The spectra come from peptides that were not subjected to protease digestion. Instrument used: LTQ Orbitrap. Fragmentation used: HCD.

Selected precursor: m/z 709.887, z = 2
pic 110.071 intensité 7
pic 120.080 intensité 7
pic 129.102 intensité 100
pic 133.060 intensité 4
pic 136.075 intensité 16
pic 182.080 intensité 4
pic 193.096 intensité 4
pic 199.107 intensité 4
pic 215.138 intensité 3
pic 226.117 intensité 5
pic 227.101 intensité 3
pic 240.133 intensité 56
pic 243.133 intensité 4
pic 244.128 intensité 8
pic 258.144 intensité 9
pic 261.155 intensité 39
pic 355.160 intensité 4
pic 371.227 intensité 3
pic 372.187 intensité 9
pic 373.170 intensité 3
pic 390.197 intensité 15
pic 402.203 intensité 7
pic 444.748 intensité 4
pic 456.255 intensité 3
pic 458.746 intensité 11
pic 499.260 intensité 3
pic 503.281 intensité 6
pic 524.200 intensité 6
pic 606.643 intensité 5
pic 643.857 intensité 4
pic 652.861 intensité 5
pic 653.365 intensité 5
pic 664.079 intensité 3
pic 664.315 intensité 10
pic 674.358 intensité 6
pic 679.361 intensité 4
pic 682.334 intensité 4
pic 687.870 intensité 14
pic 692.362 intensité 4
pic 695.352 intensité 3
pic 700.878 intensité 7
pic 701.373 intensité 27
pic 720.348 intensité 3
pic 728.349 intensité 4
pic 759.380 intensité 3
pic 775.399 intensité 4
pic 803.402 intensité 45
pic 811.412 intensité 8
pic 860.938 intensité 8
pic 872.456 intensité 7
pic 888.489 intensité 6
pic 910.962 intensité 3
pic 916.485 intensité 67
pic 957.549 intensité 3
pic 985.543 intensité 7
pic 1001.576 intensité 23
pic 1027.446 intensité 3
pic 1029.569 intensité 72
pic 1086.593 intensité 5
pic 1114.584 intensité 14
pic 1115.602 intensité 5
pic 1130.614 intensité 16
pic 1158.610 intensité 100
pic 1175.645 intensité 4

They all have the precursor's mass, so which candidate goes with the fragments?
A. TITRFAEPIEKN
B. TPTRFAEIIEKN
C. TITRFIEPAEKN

Best fit: B
b and y ions with a match: 10 for A, 14 for B and 7 for C.

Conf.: 99%
Annotation: imm. F = 120.080, y1 = 133.060, b2 = 199.107, internal EI-CO = 215.138, internal EK-H2O = 240.133, internal EI = 243.133, y2-NH3 = 244.128, internal EK = 258.144, y2 = 261.155, internal IEK = 371.227, y3-H2O = 372.187, y3-NH3 = 373.170, y3 = 390.197, b7++ = 402.203, b4 = 456.255, b8++ = 458.746, y4 = 503.281, b11++ = 643.857, b6 = 674.358, p-H2O++ = 700.878, p-NH3++ = 701.373, b7 = 803.402, a8 = 888.489, b8 = 916.485, a9 = 1001.576, b9 = 1029.569, a10 = 1130.614, b10 = 1158.610